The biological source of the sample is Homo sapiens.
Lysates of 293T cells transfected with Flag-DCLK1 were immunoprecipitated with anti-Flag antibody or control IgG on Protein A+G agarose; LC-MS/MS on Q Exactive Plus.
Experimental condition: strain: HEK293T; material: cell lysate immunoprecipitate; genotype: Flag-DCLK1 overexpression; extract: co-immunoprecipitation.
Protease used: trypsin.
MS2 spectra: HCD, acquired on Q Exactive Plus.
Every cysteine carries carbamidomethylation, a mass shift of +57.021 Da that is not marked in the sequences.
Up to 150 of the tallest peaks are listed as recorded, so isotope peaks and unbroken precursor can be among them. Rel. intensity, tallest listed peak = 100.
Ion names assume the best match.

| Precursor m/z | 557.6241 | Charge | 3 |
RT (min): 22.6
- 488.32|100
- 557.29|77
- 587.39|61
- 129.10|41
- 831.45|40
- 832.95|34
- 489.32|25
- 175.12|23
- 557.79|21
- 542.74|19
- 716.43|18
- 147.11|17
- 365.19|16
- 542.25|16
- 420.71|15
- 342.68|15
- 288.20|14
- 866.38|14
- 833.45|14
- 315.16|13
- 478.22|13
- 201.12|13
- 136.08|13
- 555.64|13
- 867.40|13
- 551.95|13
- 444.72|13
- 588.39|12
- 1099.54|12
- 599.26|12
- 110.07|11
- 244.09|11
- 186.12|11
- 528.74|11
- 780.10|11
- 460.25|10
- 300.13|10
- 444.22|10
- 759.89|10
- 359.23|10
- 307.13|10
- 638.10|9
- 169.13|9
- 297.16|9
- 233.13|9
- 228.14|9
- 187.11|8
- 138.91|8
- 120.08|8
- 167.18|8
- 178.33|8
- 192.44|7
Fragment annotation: 175.12 = y1, 288.20 = y2, 488.32 = y4, 587.39 = y5, 716.43 = y6, 831.45 = y7, 186.12 = b2, 315.16 = b3, 599.26 = b5, 300.13 = b5++, 420.71 = b7++, 478.22 = b8++, 542.74 = b9++, 297.16 = b3-H2O, 551.95 = prec-NH3+++, 187.11 = VS internal, 201.12 = SI internal, 244.09 = QN(deam) internal, 110.07 = imm H, 489.32 = y4 iso1
Shortlist:
1. GKEHM(ox)IQN(deam)EVSILR (very high, 98%)
Mods: oxidation on M5 and deamidation on N8; Chemical formula: C70H119N21O24S; Monoisotopic mass: 1669.8458 Da; Mass error: +2.8 ppm; Matched intensity: 47%; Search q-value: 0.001; Protein match: Serine/threonine-protein kinase DCLK1 (DCLK1, O15075); Position in protein: 428-441; Species: Homo sapiens; Order not shown by the fragments: G1-K2, H4-M5, I6-Q7, S11-I12